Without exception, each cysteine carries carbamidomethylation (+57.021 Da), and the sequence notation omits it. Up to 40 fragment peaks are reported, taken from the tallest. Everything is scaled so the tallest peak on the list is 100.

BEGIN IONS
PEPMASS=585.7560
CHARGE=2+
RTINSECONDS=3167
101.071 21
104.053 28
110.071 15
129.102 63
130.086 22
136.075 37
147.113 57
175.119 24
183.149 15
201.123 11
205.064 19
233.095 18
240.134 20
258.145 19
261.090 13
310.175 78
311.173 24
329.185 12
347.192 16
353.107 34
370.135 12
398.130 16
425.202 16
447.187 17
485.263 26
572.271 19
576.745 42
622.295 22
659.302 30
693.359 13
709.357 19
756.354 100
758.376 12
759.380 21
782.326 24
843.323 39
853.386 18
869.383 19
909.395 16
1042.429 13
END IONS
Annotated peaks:
756.354	y6
310.175	y2
129.102	y1-H2O
147.113	y1
576.745	p-H2O++
843.323	b8-H2O
136.075	Imm-Y
659.302	y5
130.086	y1-NH3
101.071	a1
572.271	y4
447.187	internal PSFD
398.130	b4-NH3
425.202	y3
Leading candidate: QGDNPSFDYK
Certainty: confident
Modified residues: none; Chemical formula: C51H71N13O19; Precursor error: -1.3 ppm; Bonds covered: 6 of 9; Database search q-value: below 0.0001; Precursor neutral mass: 1169.497 Da

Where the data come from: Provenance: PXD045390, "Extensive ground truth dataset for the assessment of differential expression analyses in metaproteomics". A ground-truth metaproteomics dataset built to benchmark statistical methods for differential protein abundance. Six microbes were grown in biological quadruplicate under one or two conditions (temperature, light, medium, or closely related strains) and their peptides were mixed at defined ratios into three background matrices (mouse feces, sterile corn root, gnotobiotic mouse feces), giving 13 mixes of different complexity in quadruplicate; pure cultures were also measured. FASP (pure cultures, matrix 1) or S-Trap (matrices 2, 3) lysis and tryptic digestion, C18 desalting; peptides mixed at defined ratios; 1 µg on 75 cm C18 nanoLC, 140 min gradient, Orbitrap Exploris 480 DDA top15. Digested with trypsin. Fragmentation: HCD; instrument: Orbitrap Exploris 480.